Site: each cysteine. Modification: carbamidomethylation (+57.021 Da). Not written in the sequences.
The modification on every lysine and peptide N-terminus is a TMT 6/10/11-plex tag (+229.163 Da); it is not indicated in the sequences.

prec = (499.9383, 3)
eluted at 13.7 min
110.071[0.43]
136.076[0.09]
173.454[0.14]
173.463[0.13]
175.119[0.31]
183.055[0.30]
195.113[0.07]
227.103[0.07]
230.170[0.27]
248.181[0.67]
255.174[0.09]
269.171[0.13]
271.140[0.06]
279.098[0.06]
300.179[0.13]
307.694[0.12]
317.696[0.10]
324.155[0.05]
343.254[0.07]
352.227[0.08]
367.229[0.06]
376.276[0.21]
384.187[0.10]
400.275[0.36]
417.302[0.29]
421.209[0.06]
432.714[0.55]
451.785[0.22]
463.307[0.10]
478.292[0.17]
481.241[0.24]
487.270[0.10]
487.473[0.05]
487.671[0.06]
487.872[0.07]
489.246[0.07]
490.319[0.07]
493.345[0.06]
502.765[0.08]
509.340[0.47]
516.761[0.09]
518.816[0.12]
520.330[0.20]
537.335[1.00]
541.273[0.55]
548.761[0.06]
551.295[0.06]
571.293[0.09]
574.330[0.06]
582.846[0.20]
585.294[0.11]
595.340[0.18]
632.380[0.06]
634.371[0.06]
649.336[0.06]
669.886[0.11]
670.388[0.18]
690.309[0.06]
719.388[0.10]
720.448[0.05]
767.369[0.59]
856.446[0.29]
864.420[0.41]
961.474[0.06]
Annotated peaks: 175.12: y1 | 541.27: y5 | 271.14: y5 2+ | 767.37: y7 | 384.19: y7 2+ | 864.42: y8 | 432.71: y8 2+ | 961.47: y9 | 481.24: y9 2+ | 343.25: b1 | 400.28: b2 | 537.34: b3 | 269.17: b3 2+ | 317.70: b4 2+ | 509.34: a3 | 195.11: int PP | 227.10: int PE | 324.16: int PPE | 421.21: int PPPE | 110.07: H immonium | 230.17: tag ion
Peptide matches:
#1 LGHPPPEPGPDR | almost certain, 99%
Modified residues: only the fixed ones
Chemical formula: C64[13C]4H105N18[15N]O19
Intensity explained: 52%
Bonds covered: 7 of 11
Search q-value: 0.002
Protein: cAMP-dependent protein kinase type II-alpha regulatory subunit (PRKAR2A, P13861)
Organism: Homo sapiens
Precursor neutral mass: 1496.793 Da

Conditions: Sample from Homo sapiens. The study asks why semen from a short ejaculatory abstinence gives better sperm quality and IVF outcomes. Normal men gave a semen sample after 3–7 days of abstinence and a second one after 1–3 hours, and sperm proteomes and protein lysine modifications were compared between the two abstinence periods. Conditions of this sample: material: sperm from semen; clinical group: normal. The proteins were cleaved with trypsin. Instrument = Orbitrap Fusion; fragmentation = HCD.